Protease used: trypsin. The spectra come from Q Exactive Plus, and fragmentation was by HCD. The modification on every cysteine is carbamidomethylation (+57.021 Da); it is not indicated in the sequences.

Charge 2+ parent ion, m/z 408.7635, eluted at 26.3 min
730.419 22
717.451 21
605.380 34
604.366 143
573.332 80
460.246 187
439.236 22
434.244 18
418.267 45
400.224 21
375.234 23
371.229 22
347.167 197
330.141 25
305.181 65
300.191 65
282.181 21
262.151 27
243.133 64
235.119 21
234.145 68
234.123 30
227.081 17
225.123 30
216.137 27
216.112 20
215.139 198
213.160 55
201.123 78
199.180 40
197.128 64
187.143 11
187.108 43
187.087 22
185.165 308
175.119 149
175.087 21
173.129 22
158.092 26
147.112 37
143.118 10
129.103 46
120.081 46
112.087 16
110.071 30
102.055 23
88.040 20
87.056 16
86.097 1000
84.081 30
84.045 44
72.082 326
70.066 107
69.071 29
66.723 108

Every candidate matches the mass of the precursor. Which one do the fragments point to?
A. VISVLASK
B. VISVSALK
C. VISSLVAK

A

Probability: 99%
Interpreted peaks: y1 at 147.112, y2 at 234.145, y3 at 305.181, y4 at 418.267, y6 at 604.366, y7 at 717.451, b2 at 213.160, b3 at 300.191, y1-H2O at 129.103, y2-H2O at 216.137, y4-NH3^2+ at 201.123, b3-H2O at 282.181, a2 at 185.165, internal SV at 187.108, internal SVLA at 371.229, Imm-V at 72.082, Imm-K-NH3 at 84.081, Imm-L/I at 86.097